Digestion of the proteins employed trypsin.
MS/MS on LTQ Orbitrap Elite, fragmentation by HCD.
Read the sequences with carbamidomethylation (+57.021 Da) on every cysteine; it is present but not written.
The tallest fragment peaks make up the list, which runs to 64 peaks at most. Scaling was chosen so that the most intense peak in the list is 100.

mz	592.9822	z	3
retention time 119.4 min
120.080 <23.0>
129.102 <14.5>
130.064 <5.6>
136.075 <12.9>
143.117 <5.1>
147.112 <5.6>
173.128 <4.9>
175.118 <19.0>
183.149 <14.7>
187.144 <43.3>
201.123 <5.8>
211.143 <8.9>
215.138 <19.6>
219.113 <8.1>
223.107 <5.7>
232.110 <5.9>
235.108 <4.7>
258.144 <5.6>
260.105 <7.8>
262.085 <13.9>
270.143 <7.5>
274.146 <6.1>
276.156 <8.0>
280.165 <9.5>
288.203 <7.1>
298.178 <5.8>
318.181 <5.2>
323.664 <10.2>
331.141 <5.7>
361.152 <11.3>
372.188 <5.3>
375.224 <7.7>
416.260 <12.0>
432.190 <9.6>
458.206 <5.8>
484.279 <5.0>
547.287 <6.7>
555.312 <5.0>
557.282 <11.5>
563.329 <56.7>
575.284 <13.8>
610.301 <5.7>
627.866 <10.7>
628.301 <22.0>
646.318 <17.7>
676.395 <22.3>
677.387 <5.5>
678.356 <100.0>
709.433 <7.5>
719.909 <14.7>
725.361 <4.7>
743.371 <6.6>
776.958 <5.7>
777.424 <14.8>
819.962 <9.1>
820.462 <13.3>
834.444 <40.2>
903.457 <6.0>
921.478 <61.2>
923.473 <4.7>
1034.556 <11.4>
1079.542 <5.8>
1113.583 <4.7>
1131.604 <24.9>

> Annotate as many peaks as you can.
- immonium F, 120.080
- internal LS-28, 173.128
- y(1), 175.118
- internal PL-28, 183.149
- a(2), 187.144
- internal LS, 201.123
- internal PL, 211.143
- b(2), 215.138
- internal CV-28, 232.110
- internal LSG, 258.144
- internal CV, 260.105
- internal TC, 262.085
- y(2), 288.203
- b(3)-18, 298.178
- internal CVA, 331.141
- internal TCV, 361.152
- y(3), 416.260
- internal TCVA, 432.190
- b(4)-18, 458.206
- a(5), 547.287
- b(5)-18, 557.282
- y(4), 563.329
- b(5), 575.284
- b(6)-18, 628.301
- b(6), 646.318
- y(5), 678.356
- b(7)-18, 725.361
- b(7), 743.371
- y(6), 777.424
- y(7), 834.444
- y(8)-18, 903.457
- y(8), 921.478
- y(9), 1034.556
- y(10), 1131.604

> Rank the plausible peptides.
1. TLTCVAPLSGVDFQLR (confident)

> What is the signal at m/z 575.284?
Peak at m/z 575.284, assigned b(5): the first 5 residues (TLTCV), charge 1+.

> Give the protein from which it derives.
Alpha-1B-glycoprotein (A1BG, P04217), residues 229 to 244.